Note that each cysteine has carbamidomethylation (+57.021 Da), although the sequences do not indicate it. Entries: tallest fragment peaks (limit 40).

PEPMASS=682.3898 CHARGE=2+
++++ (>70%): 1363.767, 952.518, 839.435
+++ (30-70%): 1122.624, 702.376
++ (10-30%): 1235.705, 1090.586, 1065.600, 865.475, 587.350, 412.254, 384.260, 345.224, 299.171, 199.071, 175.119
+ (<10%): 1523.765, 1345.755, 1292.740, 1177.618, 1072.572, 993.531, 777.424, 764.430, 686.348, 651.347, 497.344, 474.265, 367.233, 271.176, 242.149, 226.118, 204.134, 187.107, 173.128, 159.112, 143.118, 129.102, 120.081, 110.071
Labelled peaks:
mz,ion
175.12,y1+ +R
345.22,y3+ +GI
474.27,y4+ +E
587.35,y5+ +I
702.38,y6+ +D
839.44,y7+ +H
952.52,y8+ +L
1065.60,y9+ +I
1122.62,y10+ +G
1235.71,y11+ +L
1292.74,y12+ +G
242.15,b3+ +AGL
299.17,b4+ +G
412.25,b5+ +I
777.42,b8+ +LHD
271.18,y2-NH3+
384.26,a5+
1363.77,precursor+
110.07,Imm-H
Interpretation: AGLGILHDIEGIR
Confidence: confident, 99%
Runners-up: n/a
Monoisotopic mass: 1362.7619 Da | Precursor error: +2.3 ppm | Backbone bonds with an ion: 11 of 12 | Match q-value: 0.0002 | Residues whose order the peaks leave open: G11-I12

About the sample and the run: Protease: trypsin. Acquisition instrument: Orbitrap Fusion Lumos.